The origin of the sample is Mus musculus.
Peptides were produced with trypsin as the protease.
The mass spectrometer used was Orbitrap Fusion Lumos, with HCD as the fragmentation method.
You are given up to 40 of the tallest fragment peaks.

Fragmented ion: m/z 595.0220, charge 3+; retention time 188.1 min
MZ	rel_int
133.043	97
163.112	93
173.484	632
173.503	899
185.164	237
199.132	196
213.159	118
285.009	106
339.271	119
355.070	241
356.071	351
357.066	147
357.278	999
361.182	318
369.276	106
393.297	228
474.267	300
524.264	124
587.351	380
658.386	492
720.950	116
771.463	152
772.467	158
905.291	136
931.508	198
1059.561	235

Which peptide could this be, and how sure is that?
LVALTLLGAC[Carbamidomethyl]LALIGER
Estimated probability: 99%
Competing matches: none found

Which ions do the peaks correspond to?
133.043	imm(C(cam))
185.164	a2
213.159	b2
361.182	y3
474.267	y4
587.351	y5
658.386	y6
771.463	y7
931.508	y8
1059.561	y10

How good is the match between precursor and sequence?
m/z calculated: 595.0219. Resulting error: +0.2 ppm.

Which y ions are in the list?
y3, y4, y5, y6, y7, y8 and y10.

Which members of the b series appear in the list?
b2.